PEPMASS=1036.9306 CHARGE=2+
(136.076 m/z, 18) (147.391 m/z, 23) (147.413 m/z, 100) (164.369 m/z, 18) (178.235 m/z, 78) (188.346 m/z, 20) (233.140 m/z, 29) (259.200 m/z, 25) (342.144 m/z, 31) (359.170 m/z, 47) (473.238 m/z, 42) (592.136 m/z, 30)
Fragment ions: 473.238 -> y4, 359.170 -> b3 +NPF, 342.144 -> b3-NH3, 136.076 -> immonium Y
Peptide call: NPFVYDSSDSETEEPDNK, probability 60%
Precursor neutral mass: 2071.847 Da

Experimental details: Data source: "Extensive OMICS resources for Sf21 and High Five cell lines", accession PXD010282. Species in the dataset: Spodoptera frugiperda and Trichoplusia ni. The sample: strain: High Five; material: cells; extract: tryptic peptides, high pH reversed-phase prefractionated; method: MaxQuant Andromeda peak list, HCD FTMS. Digested with trypsin. Multiply charged fragments may be listed at their singly charged m/z, since the data were charge-deconvoluted.